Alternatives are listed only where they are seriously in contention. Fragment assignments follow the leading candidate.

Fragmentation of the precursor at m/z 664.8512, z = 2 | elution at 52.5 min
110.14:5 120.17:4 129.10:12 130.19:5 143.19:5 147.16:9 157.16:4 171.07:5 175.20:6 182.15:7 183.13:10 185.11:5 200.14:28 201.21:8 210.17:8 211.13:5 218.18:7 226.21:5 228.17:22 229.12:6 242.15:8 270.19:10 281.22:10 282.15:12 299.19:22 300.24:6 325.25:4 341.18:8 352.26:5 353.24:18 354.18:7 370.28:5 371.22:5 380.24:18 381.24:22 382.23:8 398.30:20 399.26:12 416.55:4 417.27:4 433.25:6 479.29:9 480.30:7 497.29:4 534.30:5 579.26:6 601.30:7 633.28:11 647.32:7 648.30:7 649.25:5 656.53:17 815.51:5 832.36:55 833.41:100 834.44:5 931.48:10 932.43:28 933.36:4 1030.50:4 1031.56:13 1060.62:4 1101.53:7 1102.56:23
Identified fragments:
175.20  y1 +R
648.30  y5
832.36  y7 +PS
931.48  y8 +V
1030.50  y9 +V
1101.53  y10 +A
228.17  b2 +QV
299.19  b3 +A
398.30  b4 +V
497.29  b5 +V
157.16  y1-18
433.25  y3-17
534.30  y4-17
210.17  b2-18
281.22  b3-18
282.15  b3-17
380.24  b4-18
381.24  b4-17
479.29  b5-18
200.14  a2
370.28  a4
Putative IDs:
#1 QVAVVPSPTW[Dioxidation]GR [0.85]
Molecular formula: C59H93N17O18
Theoretical neutral mass: 1327.6884 Da
Matched intensity: 39%
Bond coverage: 6 of 11
Neutral mass: 1327.688 Da

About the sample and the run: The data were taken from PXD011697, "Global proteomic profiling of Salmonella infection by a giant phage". Recorded for this sample: organism: Salmonella enterica serovar Typhimurium; material: cells; medium: M9CA medium with glucose. Protein digestion was performed with trypsin. The measurements were made on Orbitrap Fusion Lumos. Low-resolution MS/MS; allow 0.5 m/z on fragment masses.